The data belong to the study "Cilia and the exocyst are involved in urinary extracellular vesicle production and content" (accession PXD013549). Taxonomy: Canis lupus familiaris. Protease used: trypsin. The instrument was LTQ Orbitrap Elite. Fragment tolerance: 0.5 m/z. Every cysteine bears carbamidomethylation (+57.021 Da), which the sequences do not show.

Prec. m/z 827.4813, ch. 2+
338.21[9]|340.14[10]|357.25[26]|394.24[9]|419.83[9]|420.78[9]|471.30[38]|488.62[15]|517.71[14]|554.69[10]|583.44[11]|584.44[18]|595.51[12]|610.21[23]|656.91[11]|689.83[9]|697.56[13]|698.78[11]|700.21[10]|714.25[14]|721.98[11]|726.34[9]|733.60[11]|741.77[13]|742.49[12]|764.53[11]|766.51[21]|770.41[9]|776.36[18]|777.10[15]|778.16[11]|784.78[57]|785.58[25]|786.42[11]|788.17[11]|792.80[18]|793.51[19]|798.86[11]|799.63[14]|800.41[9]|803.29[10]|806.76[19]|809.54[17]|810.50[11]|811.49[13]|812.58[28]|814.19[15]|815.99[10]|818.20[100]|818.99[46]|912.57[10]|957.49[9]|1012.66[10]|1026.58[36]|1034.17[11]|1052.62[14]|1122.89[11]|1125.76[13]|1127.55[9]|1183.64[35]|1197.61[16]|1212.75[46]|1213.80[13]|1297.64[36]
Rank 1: GITAVSVNQSLLNPLK, confident
Modified residues: none
Elemental formula: C73H128N20O23
Theoretical neutral mass: 1652.9461 Da
Share of listed intensity explained: 39%
Bonds covered: 8 of 15
Observed mass: 1652.948 Da
Cleavage: one end was not made by the enzyme
Residues whose order the peaks leave open: G1-V5, Q9-S10, P14-K16
Peak labels:
338.21[9] = ?|340.14[10] = ?|357.25[26] = y3|394.24[9] = ?|419.83[9] = ?|420.78[9] = ?|471.30[38] = y4|488.62[15] = ?|517.71[14] = ?|554.69[10] = ?|583.44[11] = ?|584.44[18] = y5|595.51[12] = ?|610.21[23] = ?|656.91[11] = ?|689.83[9] = ?|697.56[13] = y6|698.78[11] = ?|700.21[10] = ?|714.25[14] = ?|721.98[11] = ?|726.34[9] = ?|733.60[11] = ?|741.77[13] = ?|742.49[12] = b8 or y14(2+)|764.53[11] = ?|766.51[21] = y7-H2O|770.41[9] = ?|776.36[18] = ?|777.10[15] = ?|778.16[11] = ?|784.78[57] = ?|785.58[25] = ?|786.42[11] = ?|788.17[11] = ?|792.80[18] = ?|793.51[19] = ?|798.86[11] = ?|799.63[14] = ?|800.41[9] = ?|803.29[10] = ?|806.76[19] = ?|809.54[17] = ?|810.50[11] = ?|811.49[13] = ?|812.58[28] = ?|814.19[15] = ?|815.99[10] = ?|818.20[100] = p-H2O(2+)|818.99[46] = ?|912.57[10] = y8|957.49[9] = b10|1012.66[10] = ?|1026.58[36] = y9|1034.17[11] = ?|1052.62[14] = b11-H2O|1122.89[11] = ?|1125.76[13] = y10|1127.55[9] = ?|1183.64[35] = b12|1197.61[16] = ?|1212.75[46] = y11|1213.80[13] = y11+i|1297.64[36] = b13